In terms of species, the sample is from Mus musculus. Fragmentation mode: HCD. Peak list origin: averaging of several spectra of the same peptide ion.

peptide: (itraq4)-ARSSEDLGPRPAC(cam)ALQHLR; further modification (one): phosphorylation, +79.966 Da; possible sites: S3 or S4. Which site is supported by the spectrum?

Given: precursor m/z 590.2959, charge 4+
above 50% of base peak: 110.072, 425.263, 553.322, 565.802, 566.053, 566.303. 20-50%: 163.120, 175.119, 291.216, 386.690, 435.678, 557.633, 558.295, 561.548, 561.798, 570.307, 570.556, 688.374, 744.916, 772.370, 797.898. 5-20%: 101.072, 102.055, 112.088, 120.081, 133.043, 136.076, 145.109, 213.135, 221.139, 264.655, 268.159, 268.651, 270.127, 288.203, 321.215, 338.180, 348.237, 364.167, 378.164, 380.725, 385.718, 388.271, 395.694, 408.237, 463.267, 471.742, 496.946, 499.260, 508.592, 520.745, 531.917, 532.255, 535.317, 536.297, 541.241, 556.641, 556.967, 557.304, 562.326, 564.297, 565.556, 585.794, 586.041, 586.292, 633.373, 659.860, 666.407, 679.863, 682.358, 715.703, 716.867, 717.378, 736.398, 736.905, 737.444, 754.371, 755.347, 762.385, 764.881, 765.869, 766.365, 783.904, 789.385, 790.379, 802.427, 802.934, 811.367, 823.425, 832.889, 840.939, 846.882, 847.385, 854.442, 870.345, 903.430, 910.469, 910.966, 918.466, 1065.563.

It is S3, and not S4, that fits b3 2+ at 270.127 and y16 2+ at 910.469. S3 bears the modification, and the peptide is (itraq4)-ARS(ph)SEDLGPRPAC(cam)ALQHLR.

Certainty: 0.95
Alternatives: (itraq4)-ARSS(ph)EDLGPRPAC(cam)ALQHLR (confidence 0.05)
Marked peaks for the first candidate:
- y1, 175.119
- y2, 288.203
- y3, 425.263
- y3 2+, 213.135
- y4, 553.322
- y5, 666.407
- y6, 737.444
- y9, 1065.563
- y11 2+, 659.860
- y12 2+, 688.374
- y13 2+, 744.916
- y13 3+, 496.946
- y14 2+, 802.427
- y16 2+, 910.469
- b3 2+, 270.127
- b5 2+, 378.164
- b6, 870.345
- b6 2+, 435.678
- b13 2+, 811.367
- b14 2+, 846.882
- b15 2+, 903.430
- y3-NH3, 408.237
- y4-H2O, 535.317
- y4-NH3, 536.297
- y4-NH3 2+, 268.651
- y12-NH3 2+, 679.863
- y13-NH3 2+, 736.398
- b3-H3PO4 2+, 221.139
- b4-H3PO4 2+, 264.655
- b6-H3PO4, 772.370
- b6-H3PO4 2+, 386.690
- b8-H3PO4 2+, 471.742
- b12-H3PO4 2+, 682.358
- b13-H3PO4 2+, 762.385
- b14-H3PO4 2+, 797.898
- b15-H3PO4 2+, 854.442
- b16-H3PO4 2+, 918.466
- prec-H3PO4 4+, 565.802
- prec-H2O 4+, 585.794
- prec-NH3 4+, 586.041
- imm(Q), 101.072
- imm(E), 102.055
- imm(H), 110.072
- imm(R-NH3), 112.088
- imm(C(cam)), 133.043
- whole tag, 145.109
- prec-H3PO4 4+ isotope, 566.053
- prec-H3PO4 4+ 2nd isotope, 566.303
- prec-NH3 4+ isotope, 586.292
- y13-NH3 2+ isotope, 736.905
- y14 2+ isotope, 802.934
- b14 2+ isotope, 847.385
- y16 2+ isotope, 910.966